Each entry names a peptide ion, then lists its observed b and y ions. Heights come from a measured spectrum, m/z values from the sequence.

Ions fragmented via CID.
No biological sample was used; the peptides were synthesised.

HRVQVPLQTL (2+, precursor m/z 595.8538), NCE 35
233.150 7 y2
294.167 5 b2
359.211 1 b6^2
361.208 4 y3
393.236 3 b3
415.753 5 b7^2
474.292 2 y4
479.783 71 b8^2
521.294 40 b4
527.324 1 y9^2
530.307 77 b9^2
571.345 74 y5
620.363 100 b5
670.413 8 y6
717.415 2 b6
798.472 1 y7
830.500 16 b7
897.540 3 y8
958.558 13 b8
1053.641 2 y9
1059.606 1 b9

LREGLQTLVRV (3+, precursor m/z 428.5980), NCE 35
187.132 2 y3^2
200.121 1 b3^2
228.632 1 b4^2
243.674 5 y4^2
270.192 6 b2
274.187 12 y2
285.174 7 b5^2
294.197 23 y5^2
349.203 79 b6^2
358.227 16 y6^2
373.256 100 y3
399.727 37 b7^2
414.769 1 y7^2
456.257 58 b4
456.269 58 b8^2
486.340 36 y4
505.803 6 b9^2
507.801 3 y9^2
569.341 29 b5
583.854 10 b10^2
587.388 68 y5
697.399 19 b6
715.446 1 y6
798.447 6 b7

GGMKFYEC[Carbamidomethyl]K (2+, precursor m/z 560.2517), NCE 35
246.091 4 b3
261.131 2 b5^2
300.128 1 y4^2
307.143 76 y2
374.186 12 b4
407.184 3 b7^2
436.186 12 y3
437.710 23 y6^2
487.199 6 b8^2
503.230 31 y7^2
521.254 29 b5
531.741 14 y8^2
599.249 52 y4
684.317 18 b6
746.318 100 y5
813.360 75 b7
874.413 13 y6
973.391 28 b8
1005.453 1 y7

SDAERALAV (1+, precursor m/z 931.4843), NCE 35
274.103 1 b3
302.207 1 y3
373.245 1 y4
403.146 1 b4
529.346 11 y5
559.247 7 b5
630.284 8 b6
658.388 1 y6
729.425 100 y7
743.368 4 b7
814.405 9 b8
844.452 1 y8

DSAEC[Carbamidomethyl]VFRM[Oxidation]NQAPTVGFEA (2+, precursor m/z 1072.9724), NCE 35
366.166 1 y3
403.146 1 b4
423.187 2 y4
522.256 5 y5
563.177 1 b5
623.304 1 y6
662.245 2 b6
677.779 3 b11^2
713.298 9 b12^2
720.356 68 y7
742.354 1 y13^2
761.824 1 b13^2
791.393 22 y8
809.313 3 b7
812.348 4 b14^2
861.882 27 b15^2
871.903 1 y15^2
890.393 8 b16^2
919.452 4 y9
936.424 1 y16^2
963.927 20 b17^2
965.415 10 b8
971.943 2 y17^2
1015.459 3 y18^2
1028.449 23 b18^2
1033.495 4 y10
1112.450 5 b9
1180.530 2 y11
1226.493 5 b10
1336.631 8 y12
1354.551 32 b11
1425.589 100 b12
1483.700 4 y13
1522.641 1 b13
1582.768 1 y14
1623.689 6 b14
1722.757 12 b15
1742.799 1 y15
1779.779 1 b16
1926.847 1 b17

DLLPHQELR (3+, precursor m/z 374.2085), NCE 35
175.119 2 y1
209.126 1 y3^2
229.118 22 b2
273.156 1 y4^2
288.203 1 y2
342.202 23 b3
390.212 100 y6^2
417.211 1 b7^2
417.246 1 y3
439.255 3 b4
446.754 98 y7^2
503.296 6 y8^2
545.304 2 y4
576.314 2 b5
682.363 1 y5

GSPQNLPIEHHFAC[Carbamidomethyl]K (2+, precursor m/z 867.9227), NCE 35
307.143 2 y2
370.172 1 b4
378.181 6 y3
484.215 2 b5
521.250 1 y8^2
525.249 10 y4
537.272 2 b10^2
569.777 3 y9^2
597.299 9 b6
626.319 2 y10^2
662.308 11 y5
679.336 2 b12^2
683.340 6 y11^2
694.352 3 b7
714.855 3 b13^2
794.870 18 b14^2
795.896 76 y13^2
799.367 14 y6
807.436 4 b8
839.412 12 y14^2
928.409 9 y7
936.479 3 b9
1041.493 3 y8
1073.537 7 b10
1138.546 100 y9
1210.596 8 b11
1251.630 11 y10
1357.665 13 b12
1365.673 5 y11
1428.702 3 b13
1493.732 2 y12
1588.733 2 b14
1590.785 1 y13

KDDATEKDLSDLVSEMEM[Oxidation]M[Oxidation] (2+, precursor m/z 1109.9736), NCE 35
313.089 3 y2
359.156 3 b3
430.193 5 b4
442.131 6 y3
531.241 3 b5
552.264 1 b10^2
573.172 18 y4
609.778 1 b11^2
660.284 8 b6
666.320 4 b12^2
702.214 5 y5
759.370 2 b14^2
780.336 2 y13^2
788.378 17 b7
789.246 46 y6
823.891 4 b15^2
844.857 4 y14^2
888.315 24 y7
889.412 11 b16^2
895.381 1 y15^2
903.405 17 b8
930.899 2 y16^2
953.933 15 b17^2
988.413 4 y17^2
1001.399 22 y8
1016.490 24 b9
1027.451 41 b18^2
1045.926 100 y18^2
1116.426 1 y9
1203.458 8 y10
1218.548 44 b11
1316.542 11 y11
1331.633 25 b12
1430.701 95 b13
1431.569 33 y12
1517.733 12 b14
1559.664 12 y13
1646.776 20 b15
1688.706 2 y14
1777.816 13 b16
1789.754 2 y15
1860.791 5 y16
1906.859 15 b17
1975.818 4 y17

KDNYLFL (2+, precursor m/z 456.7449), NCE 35
132.102 9 y1
244.129 11 b2
261.121 13 b4^2
279.170 15 y2
358.172 5 b3
391.198 100 b6^2
521.235 4 b4
555.318 6 y4
634.320 20 b5
669.361 14 y5
781.388 65 b6
784.388 7 y6

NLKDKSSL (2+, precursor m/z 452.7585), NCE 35
132.102 2 y1
219.134 17 y2
228.134 14 b2
236.132 5 b4^2
275.148 5 y5^2
300.179 2 b5^2
306.166 8 y3
339.195 22 y6^2
343.695 1 b6^2
356.229 9 b3
387.211 25 b7^2
395.737 100 y7^2
434.261 65 y4
471.256 16 b4
549.288 76 y5
599.351 15 b5
677.383 83 y6
686.383 9 b6
773.415 6 b7
790.467 9 y7

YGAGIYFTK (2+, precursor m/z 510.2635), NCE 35
147.113 1 y1
221.092 51 b2
248.160 7 y2
292.129 25 b3
336.192 1 y5^2
349.151 9 b4
364.703 1 y6^2
395.229 15 y3
400.221 9 y7^2
428.732 1 y8^2
462.235 37 b5
558.292 88 y4
625.298 7 b6
671.376 21 y5
728.398 100 y6
772.366 7 b7
799.435 86 y7
856.456 51 y8
873.414 7 b8

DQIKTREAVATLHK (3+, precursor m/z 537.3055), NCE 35
199.132 1 y3^2
243.140 1 b4^2
244.093 30 b2
249.655 1 y4^2
284.172 4 y2
285.174 2 y5^2
293.663 2 b5^2
334.708 1 y6^2
357.177 10 b3
370.227 2 y7^2
371.714 4 b6^2
397.256 3 y3
434.748 1 y8^2
436.235 9 b7^2
485.272 5 b4
498.303 16 y4
512.799 12 y9^2
521.288 20 b9^2
556.807 5 b10^2
563.322 24 y10^2
569.341 12 y5
586.320 9 b5
607.330 7 b11^2
627.370 48 y11^2
663.872 13 b12^2
668.409 9 y6
683.912 47 y12^2
732.402 100 b13^2
739.446 3 y7
742.421 10 b6
868.489 2 y8
871.463 2 b7
942.500 1 b8
1024.590 1 y9
1041.569 1 b9
1112.606 1 b10
1125.637 1 y10
1213.654 1 b11
1326.738 4 b12